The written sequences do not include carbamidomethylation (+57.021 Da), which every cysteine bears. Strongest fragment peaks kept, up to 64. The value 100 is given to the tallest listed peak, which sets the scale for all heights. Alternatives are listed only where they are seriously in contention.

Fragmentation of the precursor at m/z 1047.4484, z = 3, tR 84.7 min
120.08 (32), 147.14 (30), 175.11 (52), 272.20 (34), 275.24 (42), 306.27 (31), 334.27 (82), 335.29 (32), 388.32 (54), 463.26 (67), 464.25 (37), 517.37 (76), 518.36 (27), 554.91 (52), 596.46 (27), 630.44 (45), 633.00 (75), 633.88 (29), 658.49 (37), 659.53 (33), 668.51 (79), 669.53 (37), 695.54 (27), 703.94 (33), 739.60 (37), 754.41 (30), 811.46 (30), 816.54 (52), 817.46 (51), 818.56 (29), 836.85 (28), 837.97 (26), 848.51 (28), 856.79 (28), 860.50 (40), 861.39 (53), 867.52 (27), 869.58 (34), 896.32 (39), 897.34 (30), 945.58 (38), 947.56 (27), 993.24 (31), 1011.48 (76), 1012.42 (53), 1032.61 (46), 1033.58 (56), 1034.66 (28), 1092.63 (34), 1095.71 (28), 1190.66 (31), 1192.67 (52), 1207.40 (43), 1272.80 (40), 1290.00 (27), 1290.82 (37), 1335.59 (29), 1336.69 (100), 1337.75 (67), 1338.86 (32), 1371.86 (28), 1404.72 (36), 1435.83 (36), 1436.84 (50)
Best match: AEM(+15.99)TCDGDDPVGAAAEVVDEM(+15.99)EGEIELQK, probability 0.99
Chemical formula: C126H202N32O55S3
Theoretical neutral mass: 3139.3155 Da
Mass error: +2.5 ppm
Matched intensity: 34%
Cleavages seen: 16 of 28
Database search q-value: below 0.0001
Protein: Chaperonin cpn60, putative (TGME49_240600, A0A125YM67)
Taxon: Toxoplasma gondii
Observed mass: 3139.323 Da
Ion assignments:
147.14,y1
275.24,y2
388.32,y3
517.37,y4
518.36,y4 isotope
630.44,y5
703.94,b14++
739.60,b15++
816.54,y7
896.32,b8
945.58,y8
1011.48,b9
1012.42,b9 isotope
1092.63,y9
1207.40,b11
1335.59,b13
1336.69,y11
1337.75,y11 isotope
1435.83,y12

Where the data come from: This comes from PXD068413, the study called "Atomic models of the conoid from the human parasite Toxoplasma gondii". Species of origin: Toxoplasma gondii. The proteins were cleaved with trypsin. Mass spectrometer: Orbitrap Eclipse. Fragment masses are of low resolution, good to about 0.5 m/z.